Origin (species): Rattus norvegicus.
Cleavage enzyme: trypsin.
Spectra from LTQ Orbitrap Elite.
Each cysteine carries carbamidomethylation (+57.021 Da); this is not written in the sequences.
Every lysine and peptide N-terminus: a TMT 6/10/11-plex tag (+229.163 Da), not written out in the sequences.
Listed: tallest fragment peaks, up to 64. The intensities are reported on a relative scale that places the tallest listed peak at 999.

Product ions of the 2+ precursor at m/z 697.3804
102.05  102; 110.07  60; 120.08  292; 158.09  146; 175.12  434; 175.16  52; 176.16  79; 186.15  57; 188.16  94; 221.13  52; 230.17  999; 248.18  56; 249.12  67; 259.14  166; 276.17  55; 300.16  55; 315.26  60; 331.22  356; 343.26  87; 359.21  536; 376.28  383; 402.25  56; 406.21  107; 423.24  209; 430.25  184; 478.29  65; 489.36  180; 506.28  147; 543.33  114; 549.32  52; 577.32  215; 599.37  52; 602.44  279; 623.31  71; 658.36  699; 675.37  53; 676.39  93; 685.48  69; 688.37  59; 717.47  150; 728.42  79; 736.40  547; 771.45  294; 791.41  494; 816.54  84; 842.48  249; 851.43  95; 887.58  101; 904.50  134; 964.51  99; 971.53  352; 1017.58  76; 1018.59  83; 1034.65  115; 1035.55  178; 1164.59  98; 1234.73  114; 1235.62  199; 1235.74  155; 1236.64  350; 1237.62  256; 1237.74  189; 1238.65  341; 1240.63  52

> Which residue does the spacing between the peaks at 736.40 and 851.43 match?
The residue mass of aspartate (D) is 115.03, which matches the gap of 115.03.

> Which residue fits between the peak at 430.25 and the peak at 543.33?
A difference of 113.08 is observed; it matches leucine or isoleucine (L/I), residue mass 113.08.

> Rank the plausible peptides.
EALDLAEFTR (prob. 0.99)

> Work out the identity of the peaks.
175.12 -> y1 +R, 276.17 -> y2 +T, 423.24 -> y3 +F, 623.31 -> y5 +AE, 736.40 -> y6 +L, 851.43 -> y7 +D, 964.51 -> y8 +L, 1035.55 -> y9 +A, 359.21 -> b1 +E, 430.25 -> b2 +A, 543.33 -> b3 +L, 658.36 -> b4 +D, 771.45 -> b5 +L, 842.48 -> b6 +A, 971.53 -> b7 +E, 158.09 -> y1-NH3, 259.14 -> y2-NH3, 406.21 -> y3-NH3, 331.22 -> a1, 402.25 -> a2, 688.37 -> precursor-H2O 2+, 221.13 -> internal-FT-CO, 249.12 -> internal-FT, 300.16 -> internal-ALD, 102.05 -> imm E, 120.08 -> imm F, 230.17 -> whole tag

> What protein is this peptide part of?
FUN14 domain-containing protein 2 (Fundc2, A0ABK0L7N0), residues 109 to 118 (other genes whose proteins hold it: 1).

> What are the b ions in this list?
b1, b2, b3, b4, b5, b6 and b7.

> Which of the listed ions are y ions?
y1, y2, y3, y5, y6, y7, y8 and y9.

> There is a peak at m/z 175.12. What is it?
Peak at m/z 175.12, assigned y1: the last residue (R), charge 1+.